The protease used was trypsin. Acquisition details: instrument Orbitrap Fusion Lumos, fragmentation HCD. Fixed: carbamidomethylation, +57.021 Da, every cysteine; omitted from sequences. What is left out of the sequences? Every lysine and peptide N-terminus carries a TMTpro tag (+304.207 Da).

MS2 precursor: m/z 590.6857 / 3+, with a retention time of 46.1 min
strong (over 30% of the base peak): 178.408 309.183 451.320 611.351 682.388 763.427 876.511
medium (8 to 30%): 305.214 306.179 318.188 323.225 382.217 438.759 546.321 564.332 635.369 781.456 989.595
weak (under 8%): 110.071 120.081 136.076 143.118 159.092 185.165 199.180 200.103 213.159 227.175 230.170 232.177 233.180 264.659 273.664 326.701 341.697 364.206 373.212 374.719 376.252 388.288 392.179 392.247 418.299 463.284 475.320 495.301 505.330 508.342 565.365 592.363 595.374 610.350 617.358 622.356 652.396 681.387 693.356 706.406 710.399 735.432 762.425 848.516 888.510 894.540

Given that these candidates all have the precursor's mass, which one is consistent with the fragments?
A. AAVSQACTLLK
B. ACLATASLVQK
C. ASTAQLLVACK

Candidate C. Matches (b and y ions) = 2 for A, 2 for B and 14 for C.

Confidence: near certain
Assigned peaks: 185.165 [int. LV-CO]; 199.180 [int. LL-CO]; 200.103 [int. AQ]; 213.159 [int. LV]; 227.175 [int. LL]; 305.214 [cleaved tag]; 306.179 [y2^2]; 341.697 [y3^2]; 376.252 [b1]; 451.320 [y1]; 463.284 [b2]; 546.321 [b3-H2O]; 564.332 [b3]; 611.351 [y2]; 617.358 [b4-H2O]; 635.369 [b4]; 682.388 [y3]; 735.432 [a5]; 763.427 [b5]; 781.456 [y4]; 848.516 [a6]; 876.511 [b6]; 894.540 [y5]; 989.595 [b7]